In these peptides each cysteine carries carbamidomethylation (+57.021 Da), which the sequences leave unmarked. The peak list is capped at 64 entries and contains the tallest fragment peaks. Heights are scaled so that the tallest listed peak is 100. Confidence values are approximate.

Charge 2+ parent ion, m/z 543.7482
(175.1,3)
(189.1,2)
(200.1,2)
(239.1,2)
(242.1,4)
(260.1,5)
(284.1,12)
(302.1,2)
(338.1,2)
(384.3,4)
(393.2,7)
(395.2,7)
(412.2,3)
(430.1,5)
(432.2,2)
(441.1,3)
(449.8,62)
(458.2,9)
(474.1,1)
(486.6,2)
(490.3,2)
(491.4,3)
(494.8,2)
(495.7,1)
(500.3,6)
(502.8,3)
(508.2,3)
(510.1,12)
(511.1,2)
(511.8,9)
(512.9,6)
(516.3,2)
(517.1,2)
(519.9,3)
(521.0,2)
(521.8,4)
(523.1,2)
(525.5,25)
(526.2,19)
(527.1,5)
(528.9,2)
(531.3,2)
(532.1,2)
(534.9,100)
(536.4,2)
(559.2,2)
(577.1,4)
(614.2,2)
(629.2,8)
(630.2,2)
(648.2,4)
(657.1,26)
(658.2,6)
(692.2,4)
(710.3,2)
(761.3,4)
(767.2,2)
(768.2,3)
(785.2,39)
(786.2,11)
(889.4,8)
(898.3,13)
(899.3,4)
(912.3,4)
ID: STIQM[+15.9949]DGYR
Reliability: confident
PTMs: oxidation on M5 | Share of listed intensity explained: 67% | Bonds covered: 8 of 8 | Source protein: Cold shock-like protein CspD (cspD, P0A970) | Species: Escherichia coli | Measured neutral mass: 1085.482 Da | Termini: one end was not made by the enzyme | Order not fixed by the main ion series: none
Annotated peaks:
y1 175.1
b3-H2O 284.1
y2 338.1
y6²⁺ 393.2
y3 395.2
b4-H2O 412.2
b4 430.1
y7²⁺ 449.8
y8²⁺ 500.3
y4 510.1
y4 M+1 511.1
precursor-H2O²⁺ 534.9
b5 577.1
y5 657.1
y5 M+1 658.2
b6 692.2
y6-H2O 767.2
y6-NH3 768.2
y6 785.2
y6 M+1 786.2
y7 898.3
y7 M+1 899.3
b8 912.3

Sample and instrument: The material is from Escherichia coli. Sample details: method: C18 nanoLC, Orbitrap Fusion Lumos, positive mode, DDA CID. Protease: trypsin. Fragmentation by CID. Fragment tolerance: 0.5 m/z.